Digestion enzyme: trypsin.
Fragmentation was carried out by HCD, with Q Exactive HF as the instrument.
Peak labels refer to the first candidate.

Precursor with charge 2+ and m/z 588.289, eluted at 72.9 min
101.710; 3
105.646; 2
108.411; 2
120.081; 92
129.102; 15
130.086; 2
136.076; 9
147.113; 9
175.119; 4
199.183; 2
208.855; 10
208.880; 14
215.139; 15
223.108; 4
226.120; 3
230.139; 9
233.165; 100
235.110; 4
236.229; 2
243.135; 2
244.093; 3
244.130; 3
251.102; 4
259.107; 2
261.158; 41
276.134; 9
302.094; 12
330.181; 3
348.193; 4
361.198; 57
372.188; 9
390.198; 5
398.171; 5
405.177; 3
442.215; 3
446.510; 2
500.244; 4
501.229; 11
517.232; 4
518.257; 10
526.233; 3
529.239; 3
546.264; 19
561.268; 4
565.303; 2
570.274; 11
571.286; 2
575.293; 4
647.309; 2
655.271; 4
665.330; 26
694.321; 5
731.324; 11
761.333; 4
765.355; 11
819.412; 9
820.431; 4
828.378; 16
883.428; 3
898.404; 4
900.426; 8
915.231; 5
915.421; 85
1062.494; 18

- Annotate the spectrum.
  {"147.113": "y1+ +K", "390.198": "y3+ +EN", "518.257": "y4+ +Q", "665.330": "y5+ +F", "828.378": "y6+ +Y", "1062.494": "y8+ +FS", "261.158": "b2+ +LF", "348.193": "b3+ +S", "915.421": "b7+", "129.102": "y1-H2O+", "130.086": "y1-NH3+", "244.130": "y2-NH3+", "372.188": "y3-H2O+", "500.244": "y4-H2O+", "501.229": "y4-NH3+", "647.309": "y5-H2O+", "330.181": "b3-H2O+", "898.404": "b7-NH3+", "233.165": "a2+", "223.108": "int. SY-CO", "235.110": "int. FS", "244.093": "int. EN", "251.102": "int. SY", "276.134": "int. FQ", "398.171": "int. FSY", "405.177": "int. FQE", "526.233": "int. SYFQ", "120.081": "imm. F", "136.076": "imm. Y"}

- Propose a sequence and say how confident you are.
  LFSYFQENK (prob. 99%)

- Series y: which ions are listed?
  y1, y3, y4, y5, y6 and y8.